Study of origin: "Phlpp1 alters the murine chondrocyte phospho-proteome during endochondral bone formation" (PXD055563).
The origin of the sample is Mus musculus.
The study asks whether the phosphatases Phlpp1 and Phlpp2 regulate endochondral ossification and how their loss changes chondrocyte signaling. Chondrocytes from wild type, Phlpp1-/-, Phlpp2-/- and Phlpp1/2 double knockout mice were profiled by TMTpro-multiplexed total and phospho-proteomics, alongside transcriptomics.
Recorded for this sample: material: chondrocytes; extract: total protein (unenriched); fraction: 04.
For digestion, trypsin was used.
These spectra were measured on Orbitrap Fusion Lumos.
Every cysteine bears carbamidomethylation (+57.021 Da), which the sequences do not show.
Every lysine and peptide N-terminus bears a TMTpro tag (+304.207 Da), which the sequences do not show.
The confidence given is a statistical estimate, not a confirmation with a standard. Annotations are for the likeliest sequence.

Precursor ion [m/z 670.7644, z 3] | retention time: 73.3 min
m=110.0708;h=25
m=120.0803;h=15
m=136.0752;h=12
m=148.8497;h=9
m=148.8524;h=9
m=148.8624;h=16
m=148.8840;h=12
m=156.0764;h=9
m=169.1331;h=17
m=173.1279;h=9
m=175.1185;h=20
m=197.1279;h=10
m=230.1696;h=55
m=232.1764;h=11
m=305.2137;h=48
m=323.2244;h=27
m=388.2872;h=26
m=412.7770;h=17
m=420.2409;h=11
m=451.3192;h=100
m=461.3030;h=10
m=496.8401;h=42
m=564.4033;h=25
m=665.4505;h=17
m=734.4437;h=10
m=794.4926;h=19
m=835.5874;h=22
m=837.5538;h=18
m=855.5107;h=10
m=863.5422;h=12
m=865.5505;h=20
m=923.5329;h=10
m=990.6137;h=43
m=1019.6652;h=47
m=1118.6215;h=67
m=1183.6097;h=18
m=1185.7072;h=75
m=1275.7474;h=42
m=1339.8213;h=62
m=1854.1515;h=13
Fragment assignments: {"y1 +K": 451.3192, "y2 +L": 564.4033, "y3 +T": 665.4505, "y4 +E": 794.4926, "y6 +VP": 990.6137, "cleaved tag": 305.2137}
Likeliest peptide: KVP[Oxidation]AVPETLK (confidence 55%) or KVPAVP[Oxidation]ETLK (confidence 15%)
The site of the modification is ambiguous.
Neutral mass: 2009.271 Da